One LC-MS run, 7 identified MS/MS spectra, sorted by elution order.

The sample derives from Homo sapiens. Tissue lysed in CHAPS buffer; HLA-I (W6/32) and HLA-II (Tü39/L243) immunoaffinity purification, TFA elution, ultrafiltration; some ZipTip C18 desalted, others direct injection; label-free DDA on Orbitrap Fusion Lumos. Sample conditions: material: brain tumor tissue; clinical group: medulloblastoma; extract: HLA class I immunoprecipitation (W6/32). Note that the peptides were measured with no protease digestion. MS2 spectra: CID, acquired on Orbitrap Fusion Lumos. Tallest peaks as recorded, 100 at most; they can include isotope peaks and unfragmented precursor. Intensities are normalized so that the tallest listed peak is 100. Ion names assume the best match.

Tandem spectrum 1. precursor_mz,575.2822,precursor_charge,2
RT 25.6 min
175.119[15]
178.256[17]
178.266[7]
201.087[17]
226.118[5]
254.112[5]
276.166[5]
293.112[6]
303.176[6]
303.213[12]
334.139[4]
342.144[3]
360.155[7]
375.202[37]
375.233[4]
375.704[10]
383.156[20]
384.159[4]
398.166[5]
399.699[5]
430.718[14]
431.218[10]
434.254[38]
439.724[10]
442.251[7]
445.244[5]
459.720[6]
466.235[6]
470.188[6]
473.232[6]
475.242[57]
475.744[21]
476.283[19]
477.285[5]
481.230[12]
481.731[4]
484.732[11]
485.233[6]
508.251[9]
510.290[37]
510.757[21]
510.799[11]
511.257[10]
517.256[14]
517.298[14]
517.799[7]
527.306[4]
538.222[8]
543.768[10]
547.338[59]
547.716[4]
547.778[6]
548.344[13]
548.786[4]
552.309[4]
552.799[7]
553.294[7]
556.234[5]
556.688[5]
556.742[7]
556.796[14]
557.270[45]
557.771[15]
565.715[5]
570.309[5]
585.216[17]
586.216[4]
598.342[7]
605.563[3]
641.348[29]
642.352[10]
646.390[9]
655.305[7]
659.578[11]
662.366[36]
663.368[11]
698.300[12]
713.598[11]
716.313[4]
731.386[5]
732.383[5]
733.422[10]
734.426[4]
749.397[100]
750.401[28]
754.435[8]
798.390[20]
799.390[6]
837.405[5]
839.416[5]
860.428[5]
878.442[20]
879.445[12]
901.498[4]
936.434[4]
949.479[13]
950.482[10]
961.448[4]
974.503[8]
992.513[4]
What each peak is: y(1)+ (175.119), y(2)+ (303.213), y(3)+ (434.254), y(4)+ (547.338), y(5)+ (662.366), y(6)+ (749.397), y(6)++ (375.202), y(7)+ (878.442), y(7)++ (439.724), y(8)+ (949.479), y(8)++ (475.242), y(9)++ (510.757), b(2)+ (201.087), b(7)+ (716.313), y(6)-H2O+ (731.386), y(7)-H2O+ (860.428), y(7)-H2O++ (430.718), y(8)-H2O++ (466.235), b(3)-H2O+ (254.112), b(4)-H2O+ (383.156), b(5)-H2O+ (470.188), b(6)-H2O+ (585.216), b(7)-H2O+ (698.300), y(6)++ M+1 (375.704), b(4)-H2O+ M+1 (384.159), y(7)-H2O++ M+1 (431.218), y(8)++ M+1 (475.744), y(9)++ M+1 (511.257), y(4)+ M+1 (548.344), b(6)-H2O+ M+1 (586.216), y(5)+ M+1 (663.368), y(6)+ M+1 (750.401), y(7)+ M+1 (879.445), y(8)+ M+1 (950.482)
Best hit: EAAESDIMKR
Assignment confidence: firm, 99%
PTMs: none | Elemental formula: C46H80N14O18S | Cleavages seen: 9 of 9 | Order not fixed by the main ion series: none

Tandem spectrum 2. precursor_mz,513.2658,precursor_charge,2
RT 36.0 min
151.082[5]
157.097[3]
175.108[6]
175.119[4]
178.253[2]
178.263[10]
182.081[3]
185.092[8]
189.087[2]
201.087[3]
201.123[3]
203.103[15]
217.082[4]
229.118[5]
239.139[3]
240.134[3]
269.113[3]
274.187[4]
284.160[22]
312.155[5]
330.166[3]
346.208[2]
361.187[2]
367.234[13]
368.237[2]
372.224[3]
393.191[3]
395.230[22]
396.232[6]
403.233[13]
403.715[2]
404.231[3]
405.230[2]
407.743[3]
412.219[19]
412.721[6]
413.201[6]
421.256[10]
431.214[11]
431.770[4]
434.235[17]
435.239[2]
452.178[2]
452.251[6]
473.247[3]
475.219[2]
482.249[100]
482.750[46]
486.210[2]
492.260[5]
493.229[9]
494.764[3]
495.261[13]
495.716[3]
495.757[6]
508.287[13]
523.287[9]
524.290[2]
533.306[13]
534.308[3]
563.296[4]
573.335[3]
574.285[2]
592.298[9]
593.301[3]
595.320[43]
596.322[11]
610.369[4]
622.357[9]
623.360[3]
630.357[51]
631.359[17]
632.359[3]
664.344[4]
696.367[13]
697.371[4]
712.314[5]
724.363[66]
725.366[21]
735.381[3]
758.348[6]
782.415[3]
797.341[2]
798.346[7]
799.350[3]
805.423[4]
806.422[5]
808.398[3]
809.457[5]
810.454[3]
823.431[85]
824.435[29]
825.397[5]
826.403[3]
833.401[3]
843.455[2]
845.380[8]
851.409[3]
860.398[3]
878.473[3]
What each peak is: y(1)+ (175.119), y(2)+ (274.187), y(3)+ (421.256), y(4)+ (508.287), y(5)+ (595.320), y(6)+ (724.363), y(7)+ (823.431), y(7)++ (412.219), b(2)+ (203.103), b(4)+ (431.214), b(8)+ (851.409), y(3)-NH3+ (404.231), y(7)-H2O+ (805.423), b(2)-H2O+ (185.092), b(3)-H2O+ (284.160), b(4)-H2O+ (413.201), b(8)-H2O+ (833.401), a(2)+ (175.108), internal TVE-H2O (312.155), internal TVE (330.166), y(7)++ M+1 (412.721), y(5)+ M+1 (596.322), y(6)+ M+1 (725.366), y(7)+ M+1 (824.435)
Best hit: TTVESSFVR
Assignment confidence: firm, 99%
PTMs: none | Elemental formula: C44H72N12O16 | Cleavages seen: 7 of 8 | Protein: Smoothelin (SMTN, P53814) | Order not fixed by the main ion series: none

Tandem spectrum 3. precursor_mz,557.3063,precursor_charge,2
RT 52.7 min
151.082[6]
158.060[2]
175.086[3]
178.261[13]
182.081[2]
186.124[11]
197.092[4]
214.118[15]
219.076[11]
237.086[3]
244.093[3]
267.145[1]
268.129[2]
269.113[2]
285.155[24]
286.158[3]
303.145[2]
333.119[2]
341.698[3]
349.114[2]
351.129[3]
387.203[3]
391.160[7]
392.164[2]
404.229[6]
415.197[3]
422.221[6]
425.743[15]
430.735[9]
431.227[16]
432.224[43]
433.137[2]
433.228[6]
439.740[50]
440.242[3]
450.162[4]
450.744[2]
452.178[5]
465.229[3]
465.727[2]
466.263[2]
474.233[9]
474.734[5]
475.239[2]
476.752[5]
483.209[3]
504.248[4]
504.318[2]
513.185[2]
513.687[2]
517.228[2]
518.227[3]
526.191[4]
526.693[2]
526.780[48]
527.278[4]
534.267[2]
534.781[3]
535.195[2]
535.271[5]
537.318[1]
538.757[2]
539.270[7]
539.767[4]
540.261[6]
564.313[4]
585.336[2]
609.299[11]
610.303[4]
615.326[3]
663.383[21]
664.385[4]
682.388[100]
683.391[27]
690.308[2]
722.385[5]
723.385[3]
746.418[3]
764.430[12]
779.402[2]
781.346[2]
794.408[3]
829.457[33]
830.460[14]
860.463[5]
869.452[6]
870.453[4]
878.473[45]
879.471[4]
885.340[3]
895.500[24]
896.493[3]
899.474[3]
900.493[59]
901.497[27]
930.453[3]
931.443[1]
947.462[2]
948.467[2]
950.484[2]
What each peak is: y(5)+ (585.336), y(6)+ (682.388), y(6)++ (341.698), y(7)+ (829.457), y(8)+ (900.493), b(2)+ (214.118), b(3)+ (285.155), b(4)+ (432.224), b(2)-NH3+ (197.092), b(3)-H2O+ (267.145), b(3)-NH3+ (268.129), b(4)-NH3+ (415.197), b(6)-NH3+ (609.299), a(2)+ (186.124), a(4)+ (404.229), b(3)+ M+1 (286.158), b(4)+ M+1 (433.228), b(6)-NH3+ M+1 (610.303), y(6)+ M+1 (683.391), y(7)+ M+1 (830.460), y(8)+ M+1 (901.497)
Best hit: NVAFPPEALR
Assignment confidence: good, 90%
PTMs: none | Elemental formula: C51H80N14O14 | Cleavages seen: 4 of 9 | Protein: Patatin-like phospholipase domain-containing protein 2 (PNPLA2, Q96AD5) | Order not fixed by the main ion series: N1-V2, P6-R10

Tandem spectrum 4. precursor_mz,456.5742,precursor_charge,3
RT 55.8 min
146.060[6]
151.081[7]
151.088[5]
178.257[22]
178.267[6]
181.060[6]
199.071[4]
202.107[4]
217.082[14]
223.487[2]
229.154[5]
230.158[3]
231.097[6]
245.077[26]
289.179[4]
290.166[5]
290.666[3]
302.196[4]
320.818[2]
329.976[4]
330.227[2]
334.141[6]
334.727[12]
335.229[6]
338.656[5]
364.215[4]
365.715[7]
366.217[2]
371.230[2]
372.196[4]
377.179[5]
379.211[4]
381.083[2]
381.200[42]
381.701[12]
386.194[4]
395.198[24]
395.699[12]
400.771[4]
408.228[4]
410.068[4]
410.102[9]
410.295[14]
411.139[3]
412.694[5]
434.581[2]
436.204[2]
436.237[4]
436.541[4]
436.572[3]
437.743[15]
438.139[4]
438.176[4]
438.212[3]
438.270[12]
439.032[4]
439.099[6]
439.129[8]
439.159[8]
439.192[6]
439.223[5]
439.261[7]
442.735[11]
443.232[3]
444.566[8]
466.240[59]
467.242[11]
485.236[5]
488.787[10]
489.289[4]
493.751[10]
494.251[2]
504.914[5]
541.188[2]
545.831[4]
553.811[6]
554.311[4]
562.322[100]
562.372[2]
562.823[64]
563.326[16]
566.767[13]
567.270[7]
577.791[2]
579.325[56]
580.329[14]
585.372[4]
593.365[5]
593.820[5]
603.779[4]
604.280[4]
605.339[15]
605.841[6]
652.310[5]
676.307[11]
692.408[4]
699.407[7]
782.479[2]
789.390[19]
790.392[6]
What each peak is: y(3)+ (466.240), y(4)+ (579.325), y(4)++ (290.166), y(5)+ (692.408), y(7)++ (488.787), y(8)++ (562.322), b(2)+ (245.077), b(5)+ (676.307), b(5)++ (338.656), b(6)+ (789.390), b(6)++ (395.198), b(9)++ (593.820), y(8)-NH3++ (553.811), b(6)-H2O++ (386.194), b(7)-H2O++ (442.735), a(2)+ (217.082), y(4)++ M+1 (290.666), b(6)++ M+1 (395.699), y(3)+ M+1 (467.242), y(7)++ M+1 (489.289), y(8)-NH3++ M+1 (554.311), y(8)++ M+1 (562.823), y(8)++ M+2 (563.326), y(4)+ M+1 (580.329), b(6)+ M+1 (790.392)
Best hit: DEFRQIIQRY
Assignment confidence: firm, 99%
PTMs: none | Elemental formula: C61H94N18O18 | Cleavages seen: 6 of 9 | Protein: Cell cycle progression protein 1 (CCPG1, Q9ULG6) | Order not fixed by the main ion series: D1-E2, R4-Q5, Q8-R9

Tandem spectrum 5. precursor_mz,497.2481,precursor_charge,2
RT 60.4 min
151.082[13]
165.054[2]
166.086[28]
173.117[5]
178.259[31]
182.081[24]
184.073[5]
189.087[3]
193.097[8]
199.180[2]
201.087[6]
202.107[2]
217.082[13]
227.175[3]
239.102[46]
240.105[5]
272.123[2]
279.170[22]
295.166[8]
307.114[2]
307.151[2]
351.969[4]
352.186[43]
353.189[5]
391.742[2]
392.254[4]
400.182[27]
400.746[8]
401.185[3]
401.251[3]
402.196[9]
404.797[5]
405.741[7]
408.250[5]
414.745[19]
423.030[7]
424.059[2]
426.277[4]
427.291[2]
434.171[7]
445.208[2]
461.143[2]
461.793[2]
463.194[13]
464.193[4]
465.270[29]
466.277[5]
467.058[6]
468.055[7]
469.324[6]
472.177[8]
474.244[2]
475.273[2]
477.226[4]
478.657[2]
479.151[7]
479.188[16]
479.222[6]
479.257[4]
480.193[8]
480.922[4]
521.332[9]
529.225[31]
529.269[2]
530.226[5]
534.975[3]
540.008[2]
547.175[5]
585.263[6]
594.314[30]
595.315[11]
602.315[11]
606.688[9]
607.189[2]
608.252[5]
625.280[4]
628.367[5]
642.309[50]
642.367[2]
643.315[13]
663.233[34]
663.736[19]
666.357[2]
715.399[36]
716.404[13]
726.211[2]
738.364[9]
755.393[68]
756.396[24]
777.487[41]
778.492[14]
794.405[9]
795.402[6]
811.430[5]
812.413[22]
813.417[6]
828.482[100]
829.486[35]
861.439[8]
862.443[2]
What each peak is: y(1)+ (182.081), y(2)+ (239.102), y(3)+ (352.186), y(4)+ (465.270), y(5)+ (594.314), b(2)+ (201.087), b(3)+ (272.123), b(4)+ (400.182), b(5)+ (529.225), b(6)+ (642.309), b(7)+ (755.393), b(8)+ (812.413), b(6)-NH3+ (625.280), b(7)-NH3+ (738.364), b(8)-H2O+ (794.405), y(2)+ M+1 (240.105), y(3)+ M+1 (353.189), b(4)+ M+1 (401.185), y(4)+ M+1 (466.277), b(5)+ M+1 (530.226), y(5)+ M+1 (595.315), b(6)+ M+1 (643.315), b(7)+ M+1 (756.396), b(8)-H2O+ M+1 (795.402), b(8)+ M+1 (813.417)
Best hit: AEAQELLGY
Assignment confidence: firm, 98%
PTMs: none | Elemental formula: C44H68N10O16 | Cleavages seen: 7 of 8 | Protein: Large ribosomal subunit protein mL64 (GADD45GIP1, Q8TAE8) | Order not fixed by the main ion series: A1-E2
Likely interfering peptide: GENGNIILY, 2+, precursor 496.76. Ions: y(2)+ (295.166), y(3)+ (408.250), b(5)+ (472.177), y(4)+ (521.332), b(6)+ (585.263), b(8)+ (811.430)

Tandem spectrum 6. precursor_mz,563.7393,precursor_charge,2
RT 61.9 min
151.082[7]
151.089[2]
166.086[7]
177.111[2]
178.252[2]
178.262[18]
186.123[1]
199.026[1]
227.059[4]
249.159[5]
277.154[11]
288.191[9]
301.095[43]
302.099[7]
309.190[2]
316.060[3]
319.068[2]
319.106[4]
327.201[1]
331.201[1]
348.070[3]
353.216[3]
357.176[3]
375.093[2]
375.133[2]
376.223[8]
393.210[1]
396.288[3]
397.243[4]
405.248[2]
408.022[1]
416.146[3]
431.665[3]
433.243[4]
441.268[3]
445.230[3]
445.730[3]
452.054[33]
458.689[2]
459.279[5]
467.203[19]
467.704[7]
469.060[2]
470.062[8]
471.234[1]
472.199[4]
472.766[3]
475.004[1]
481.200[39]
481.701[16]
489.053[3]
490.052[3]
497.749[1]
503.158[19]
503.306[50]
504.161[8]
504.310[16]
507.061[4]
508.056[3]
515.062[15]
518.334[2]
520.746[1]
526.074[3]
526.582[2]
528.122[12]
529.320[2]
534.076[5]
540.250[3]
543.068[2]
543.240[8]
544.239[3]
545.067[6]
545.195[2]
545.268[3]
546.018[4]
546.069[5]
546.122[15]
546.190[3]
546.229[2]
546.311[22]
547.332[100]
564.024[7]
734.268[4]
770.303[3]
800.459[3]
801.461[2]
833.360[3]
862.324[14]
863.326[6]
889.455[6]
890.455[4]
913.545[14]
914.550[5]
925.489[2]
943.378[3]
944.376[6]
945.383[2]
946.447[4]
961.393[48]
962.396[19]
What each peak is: y(1)+ (166.086), y(3)+ (393.210), y(4)+ (540.250), y(6)+ (770.303), b(3)+ (357.176), b(4)+ (472.199), b(6)+ (734.268), b(7)+ (862.324), b(8)+ (961.393), b(8)-H2O+ (943.378), b(8)-NH3+ (944.376), b(7)+ M+1 (863.326), b(8)-NH3+ M+1 (945.383), b(8)+ M+1 (962.396)
Best hit: NEIDDM[Oxidation]QVF
Assignment confidence: good, 90%
PTMs: oxidation on M6 | Elemental formula: C47H71N11O19S | Cleavages seen: 6 of 8 | Protein: Disheveled-associated activator of morphogenesis 2 (DAAM2, Q86T65) | Order not fixed by the main ion series: N1-I3

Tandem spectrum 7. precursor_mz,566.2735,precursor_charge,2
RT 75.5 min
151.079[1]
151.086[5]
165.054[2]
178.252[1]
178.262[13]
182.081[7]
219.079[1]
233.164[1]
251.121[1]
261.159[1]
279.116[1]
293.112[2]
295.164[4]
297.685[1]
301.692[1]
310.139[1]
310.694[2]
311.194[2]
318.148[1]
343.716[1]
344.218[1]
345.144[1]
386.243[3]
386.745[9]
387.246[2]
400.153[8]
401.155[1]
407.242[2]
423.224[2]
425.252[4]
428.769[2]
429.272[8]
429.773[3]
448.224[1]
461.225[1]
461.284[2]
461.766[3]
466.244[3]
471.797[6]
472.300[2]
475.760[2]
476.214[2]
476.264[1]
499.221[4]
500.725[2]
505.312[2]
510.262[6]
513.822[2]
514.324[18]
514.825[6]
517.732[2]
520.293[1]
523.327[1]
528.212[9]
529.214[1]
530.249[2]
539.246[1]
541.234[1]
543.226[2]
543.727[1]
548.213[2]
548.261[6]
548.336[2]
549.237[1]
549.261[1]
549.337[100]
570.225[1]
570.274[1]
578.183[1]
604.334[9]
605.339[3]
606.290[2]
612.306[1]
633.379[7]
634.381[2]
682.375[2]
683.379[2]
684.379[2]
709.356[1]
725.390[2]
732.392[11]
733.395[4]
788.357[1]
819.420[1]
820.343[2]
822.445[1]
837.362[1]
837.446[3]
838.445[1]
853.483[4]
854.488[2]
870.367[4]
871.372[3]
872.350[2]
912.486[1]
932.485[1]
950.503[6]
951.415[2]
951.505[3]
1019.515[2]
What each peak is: y(1)+ (182.081), y(3)+ (400.153), y(4)+ (528.212), b(5)+ (604.334), b(6)+ (732.392), b(7)+ (819.420), y(3)+ M+1 (401.155), y(4)+ M+1 (529.214), b(5)+ M+1 (605.339), b(6)+ M+1 (733.395)
Best hit: IYIDVQSMY
Assignment confidence: good, 90%
PTMs: none | Elemental formula: C52H78N10O16S | Cleavages seen: 4 of 8 | Protein: Leukemia inhibitory factor receptor (LIFR, P42702) | Order not fixed by the main ion series: I1-V5